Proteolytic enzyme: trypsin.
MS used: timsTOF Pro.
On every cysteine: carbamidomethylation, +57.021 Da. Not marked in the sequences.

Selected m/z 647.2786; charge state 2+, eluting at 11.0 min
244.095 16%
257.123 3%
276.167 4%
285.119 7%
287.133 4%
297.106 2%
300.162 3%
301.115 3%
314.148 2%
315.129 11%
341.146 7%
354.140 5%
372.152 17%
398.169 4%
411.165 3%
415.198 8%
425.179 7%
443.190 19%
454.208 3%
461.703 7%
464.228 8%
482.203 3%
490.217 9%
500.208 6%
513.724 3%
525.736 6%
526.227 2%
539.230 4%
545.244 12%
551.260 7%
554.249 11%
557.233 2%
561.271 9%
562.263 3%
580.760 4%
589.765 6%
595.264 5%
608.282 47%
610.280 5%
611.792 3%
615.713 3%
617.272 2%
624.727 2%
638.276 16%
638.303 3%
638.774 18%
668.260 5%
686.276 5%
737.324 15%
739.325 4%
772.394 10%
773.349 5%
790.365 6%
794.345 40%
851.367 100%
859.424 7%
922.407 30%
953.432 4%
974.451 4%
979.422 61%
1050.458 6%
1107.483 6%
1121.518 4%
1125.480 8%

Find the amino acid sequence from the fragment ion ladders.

The uncharged mass of the precursor at m/z 647.2786 (2+) is 1292.543 Da.

From a start of water plus a proton (19.018), the y ions read from the C-terminal end:
y2 276.167: +257.149 = tentatively E + K, or R + T, order unknown
y4 464.228: +188.061 = tentatively G + M, or S + T, order unknown
y5 551.260: +87.032 = S
y6 608.282: +57.022 = G
y7 737.324: +129.042 = E
y8 794.345: +57.021 = G
y9 851.367: +57.022 = G
y10 922.407: +71.040 = A
y11 979.422: +57.015 = G
y12 1050.458: +71.036 = A
y13 1107.483: +57.025 = G
Going from the last y ion to the whole peptide (MH+): 186.07 = tentatively W, or A + D, or E + G, order unknown

b ladder, read from the N-terminal end, beginning with a proton (1.007):
b? 244.095: +243.088 = tentatively D + Q, or E + N, or G + W, order unknown
b? 315.129: +71.034 = A
b? 372.152: +57.023 = G
b? 443.190: +71.038 = A
b? 500.208: +57.018 = G
b? 557.233: +57.025 = G
b? 686.276: +129.043 = E

Reading, N- to C-terminus: <186.07>GAGAGGEGS<188.061><257.149> (unresolved stretches are given as masses).

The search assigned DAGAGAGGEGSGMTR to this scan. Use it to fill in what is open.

186.07 = DA (calculated 186.064)
188.061 = GM (calculated 188.062)
257.149 = TR (calculated 257.149)
Peptide mass: 1292.542 Da (calculated).

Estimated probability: 0.99
Assignments: 244.095 b3; 257.123 internal AGAG; 276.167 y2; 287.133 a4; 301.115 internal GGEG; 315.129 b4; 354.140 b5-H2O; 372.152 b5; 425.179 b6-H2O; 443.190 b6; 461.703 y10++; 464.228 y4; 482.203 b7-H2O; 490.217 y11++; 500.208 b7; 525.736 y12++; 545.244 y13-H2O++; 551.260 y5; 554.249 y13++; 557.233 b8; 580.760 y14-H2O++; 589.765 y14++; 608.282 y6; 638.276 prec-H2O++; 638.774 prec-H2O++ iso1; 668.260 b9-H2O; 686.276 b9; 737.324 y7; 794.345 y8; 851.367 y9; 922.407 y10; 979.422 y11; 1050.458 y12; 1107.483 y13